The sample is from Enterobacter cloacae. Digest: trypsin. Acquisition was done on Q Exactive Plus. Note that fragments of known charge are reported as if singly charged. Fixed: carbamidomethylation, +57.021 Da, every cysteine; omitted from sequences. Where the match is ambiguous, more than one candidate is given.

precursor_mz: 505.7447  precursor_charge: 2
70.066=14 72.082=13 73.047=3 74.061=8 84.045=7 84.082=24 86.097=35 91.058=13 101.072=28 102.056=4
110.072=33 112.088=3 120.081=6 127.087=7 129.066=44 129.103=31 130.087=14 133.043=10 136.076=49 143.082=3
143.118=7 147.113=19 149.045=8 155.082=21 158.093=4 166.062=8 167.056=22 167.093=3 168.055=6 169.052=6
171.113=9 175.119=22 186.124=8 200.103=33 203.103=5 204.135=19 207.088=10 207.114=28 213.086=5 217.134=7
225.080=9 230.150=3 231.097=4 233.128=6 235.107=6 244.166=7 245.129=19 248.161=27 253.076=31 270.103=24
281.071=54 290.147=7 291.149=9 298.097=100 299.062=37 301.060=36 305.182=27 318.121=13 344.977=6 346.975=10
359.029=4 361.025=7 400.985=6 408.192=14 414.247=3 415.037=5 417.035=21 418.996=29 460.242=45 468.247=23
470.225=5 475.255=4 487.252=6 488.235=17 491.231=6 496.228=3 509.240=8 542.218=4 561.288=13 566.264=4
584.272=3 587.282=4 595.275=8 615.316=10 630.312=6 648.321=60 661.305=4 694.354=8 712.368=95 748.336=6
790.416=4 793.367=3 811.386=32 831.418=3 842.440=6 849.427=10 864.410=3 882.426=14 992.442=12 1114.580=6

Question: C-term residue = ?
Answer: Lysine, i.e. K.

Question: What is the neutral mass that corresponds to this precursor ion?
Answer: Result 1009.475 Da; calc: (m/z − 1.00728) × 2.

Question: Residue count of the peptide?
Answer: The peptide has 10 residues.

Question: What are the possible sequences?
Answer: GAAYSTPDTK [very strong, 99%]

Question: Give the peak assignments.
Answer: 70.066 (immonium P) | 74.061 (immonium T) | 84.082 (immonium K-NH3) | 101.072 (a2) | 129.066 (b2) | 129.103 (y1-H2O) | 130.087 (y1-NH3) | 136.076 (immonium Y) | 147.113 (y1) | 200.103 (b3) | 230.150 (y2-H2O) | 248.161 (y2) | 460.242 (y4) | 561.288 (y5) | 630.312 (y6-H2O) | 648.321 (y6) | 793.367 (y7-H2O) | 811.386 (y7) | 864.410 (y8-H2O) | 882.426 (y8)

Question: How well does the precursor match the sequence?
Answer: Taking 505.7431 as the calculated m/z, the error equals +3.2 ppm.

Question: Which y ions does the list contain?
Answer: y1, y2, y4, y5, y6, y7 and y8.

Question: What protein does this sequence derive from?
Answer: Membrane protein insertase YidC (yidC, A0A7H8UE91), residues 219 to 228.